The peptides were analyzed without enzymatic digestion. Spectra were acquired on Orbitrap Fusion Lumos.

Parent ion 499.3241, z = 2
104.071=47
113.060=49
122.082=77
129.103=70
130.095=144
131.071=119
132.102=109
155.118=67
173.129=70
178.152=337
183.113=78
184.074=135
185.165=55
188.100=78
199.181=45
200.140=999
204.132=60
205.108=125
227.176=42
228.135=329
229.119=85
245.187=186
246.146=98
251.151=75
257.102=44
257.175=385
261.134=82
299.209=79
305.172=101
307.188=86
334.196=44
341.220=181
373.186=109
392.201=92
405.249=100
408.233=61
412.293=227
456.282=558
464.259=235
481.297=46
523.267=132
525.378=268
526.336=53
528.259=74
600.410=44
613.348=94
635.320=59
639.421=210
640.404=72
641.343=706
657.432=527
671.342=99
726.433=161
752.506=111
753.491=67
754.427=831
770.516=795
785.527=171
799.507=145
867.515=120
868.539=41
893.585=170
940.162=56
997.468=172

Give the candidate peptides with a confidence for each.
NLLGKLINI
Match confidence: confident, 99%

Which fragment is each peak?
132.10 is y1, 200.14 is a2, 228.14 is b2, 229.12 is y2-NH3, 246.15 is y2, 299.21 is int. LGK, 341.22 is b3, 412.29 is int. LLGK, 526.34 is b5, 600.41 is y5, 639.42 is b6, 640.40 is y6-NH3, 657.43 is y6, 752.51 is b7, 753.49 is y7-NH3, 770.52 is y7